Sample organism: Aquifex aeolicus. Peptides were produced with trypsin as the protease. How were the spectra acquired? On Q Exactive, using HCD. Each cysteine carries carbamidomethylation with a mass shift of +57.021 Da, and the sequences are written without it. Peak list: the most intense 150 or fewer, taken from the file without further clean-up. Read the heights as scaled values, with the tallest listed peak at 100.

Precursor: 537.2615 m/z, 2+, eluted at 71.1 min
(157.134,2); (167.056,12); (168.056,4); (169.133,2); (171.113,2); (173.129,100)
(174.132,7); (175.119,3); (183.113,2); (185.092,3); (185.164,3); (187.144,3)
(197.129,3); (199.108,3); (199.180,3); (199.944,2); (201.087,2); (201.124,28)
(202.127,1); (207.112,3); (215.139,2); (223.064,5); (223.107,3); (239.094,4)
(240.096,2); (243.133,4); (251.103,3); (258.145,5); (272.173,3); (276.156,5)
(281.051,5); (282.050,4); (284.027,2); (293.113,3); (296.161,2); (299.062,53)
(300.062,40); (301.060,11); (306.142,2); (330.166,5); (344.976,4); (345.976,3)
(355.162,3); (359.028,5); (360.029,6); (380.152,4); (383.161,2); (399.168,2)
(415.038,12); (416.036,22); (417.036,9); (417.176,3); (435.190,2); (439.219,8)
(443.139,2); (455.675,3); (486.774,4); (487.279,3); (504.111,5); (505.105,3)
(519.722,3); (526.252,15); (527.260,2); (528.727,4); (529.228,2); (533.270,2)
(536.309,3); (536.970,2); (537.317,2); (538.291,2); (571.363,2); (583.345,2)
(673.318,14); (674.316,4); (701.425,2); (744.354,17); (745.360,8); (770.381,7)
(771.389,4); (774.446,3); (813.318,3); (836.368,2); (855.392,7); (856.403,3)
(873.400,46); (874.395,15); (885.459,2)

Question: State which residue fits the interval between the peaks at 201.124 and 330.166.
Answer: The peaks are 129.042 apart, matching glutamate (E) with residue mass 129.043.

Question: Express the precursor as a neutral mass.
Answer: 1072.508 Da, found by subtracting 1.00728 from the m/z and multiplying the difference by 2.

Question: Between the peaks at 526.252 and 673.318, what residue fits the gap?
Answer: Measured gap 147.066 versus residue mass 147.068: a match to phenylalanine (F).

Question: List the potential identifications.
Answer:
* SLEAFSYEK (99%)

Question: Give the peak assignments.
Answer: a2 = 173.129 | y7 = 873.400 | b2 = 201.124 | y6 = 744.354 | y4 = 526.252 | y5 = 673.318 | y3 = 439.219 | y6 iso1 = 745.360 | y7-H2O = 855.392 | a2 iso1 = 174.132 | b3 = 330.166 | y2 = 276.156 | y2-H2O = 258.145 | internal-LE = 243.133 | y5 iso1 = 674.316 | y7-H2O iso1 = 856.403 | internal-SY-CO = 223.107 | internal-SY = 251.103 | internal-YE = 293.113 | internal-EAFS = 435.190 | b2-H2O = 183.113 | internal-LE-CO = 215.139 | y4 iso1 = 527.260 | internal-AFS = 306.142 | internal-EA = 201.087 | b2 iso1 = 202.127